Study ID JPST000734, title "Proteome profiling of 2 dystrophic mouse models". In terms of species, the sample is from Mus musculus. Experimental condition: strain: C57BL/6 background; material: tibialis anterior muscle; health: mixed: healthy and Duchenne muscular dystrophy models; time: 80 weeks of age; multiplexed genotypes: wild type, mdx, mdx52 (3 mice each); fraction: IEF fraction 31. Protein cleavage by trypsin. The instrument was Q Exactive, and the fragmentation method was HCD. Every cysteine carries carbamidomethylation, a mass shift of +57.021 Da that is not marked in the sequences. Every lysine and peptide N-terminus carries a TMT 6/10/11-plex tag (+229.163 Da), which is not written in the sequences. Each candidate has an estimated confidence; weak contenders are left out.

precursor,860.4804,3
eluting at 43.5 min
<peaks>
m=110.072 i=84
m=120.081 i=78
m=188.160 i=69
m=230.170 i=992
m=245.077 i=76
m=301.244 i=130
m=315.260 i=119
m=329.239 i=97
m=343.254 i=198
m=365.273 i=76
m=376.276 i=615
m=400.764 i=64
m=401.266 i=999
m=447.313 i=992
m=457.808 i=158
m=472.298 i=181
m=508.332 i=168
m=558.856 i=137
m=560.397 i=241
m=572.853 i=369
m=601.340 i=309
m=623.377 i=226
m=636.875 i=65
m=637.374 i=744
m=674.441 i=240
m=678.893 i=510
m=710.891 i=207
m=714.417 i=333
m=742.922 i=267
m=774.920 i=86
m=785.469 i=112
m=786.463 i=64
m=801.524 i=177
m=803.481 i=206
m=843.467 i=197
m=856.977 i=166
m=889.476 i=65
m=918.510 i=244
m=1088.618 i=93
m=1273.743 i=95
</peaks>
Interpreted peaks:
y(1) +K	376.276
y(2) +A	447.313
y(3) +I	560.397
y(4) +N	674.441
y(5) +E	803.481
y(6) +D	918.510
y(8) +GL	1088.618
b(1) +V	329.239
b(3) +KN[Deamidated]	801.524
b(3)(2+)	401.266
b(4)(2+) +L	457.808
b(5)(2+) +T	508.332
b(6)(2+) +E	572.853
b(7) +E	1273.743
b(7)(2+)	637.374
b(8)(2+) +M[Oxidation]	710.891
b(10)(2+) +AG	774.920
y(5)-18	785.469
y(5)-17	786.463
a(1)	301.244
DE internal	245.077
cleaved tag	230.170
Best match: VKN[Deamidated]LTEEM[Oxidation]AGLDENIAK (confidence 99%)
Modifications: deamidation on N3 and oxidation on M8
Molecular formula: C103[13C]12H194N23[15N]3O37S
Theoretical neutral mass: 2578.4133 Da
Precursor error: +2.4 ppm
Share of listed intensity explained: 69%
Neutral mass: 2578.419 Da
Order not shown by the fragments: K2-N3